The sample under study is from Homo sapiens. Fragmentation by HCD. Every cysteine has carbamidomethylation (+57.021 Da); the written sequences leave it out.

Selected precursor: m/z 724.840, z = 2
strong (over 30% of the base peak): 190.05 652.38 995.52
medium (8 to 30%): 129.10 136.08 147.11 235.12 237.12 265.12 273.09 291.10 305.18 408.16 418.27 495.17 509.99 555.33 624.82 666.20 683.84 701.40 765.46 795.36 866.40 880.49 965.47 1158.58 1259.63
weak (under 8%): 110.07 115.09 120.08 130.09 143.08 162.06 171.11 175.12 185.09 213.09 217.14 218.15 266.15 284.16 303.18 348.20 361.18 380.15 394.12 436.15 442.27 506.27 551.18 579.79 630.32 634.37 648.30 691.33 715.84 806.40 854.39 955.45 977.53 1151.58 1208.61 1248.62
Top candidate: (ac)-M(ox)TYDDIPHLSAK, probability 0.99
Mods: acetylation on the N-terminus and oxidation on M1 | Calculated monoisotopic mass: 1447.6653 Da | Intensity explained: 72% | Backbone bonds with an ion: 11 of 11 | Organism: Homo sapiens | Observed mass: 1447.665 Da | Order not fixed by the main ion series: none
Peak assignments: {"y6": 652.38, "b1": 190.05, "y9": 995.52, "internal TYDD": 495.17, "y11": 1259.63, "y3": 305.18, "internal TY-CO": 237.12, "b2": 291.10, "y1-H2O": 129.10, "y8": 880.49, "y7": 765.46, "y10": 1158.58, "internal PH": 235.12, "y4": 418.27, "b2-H2O": 273.09, "immonium Y": 136.08, "b5-H2O": 666.20, "y1": 147.11, "internal TY": 265.12, "y5": 555.33, "b3-H2O": 436.15, "y2": 218.15, "internal PHLSA": 506.27, "y11^2": 630.32, "y1-NH3": 130.09, "internal TYD": 380.15, "immonium H": 110.07, "y6-H2O": 634.37, "b4-H2O": 551.18, "internal IPH": 348.20, "parent-H2O^2": 715.84, "y10^2": 579.79, "internal YDD": 394.12, "a1": 162.06}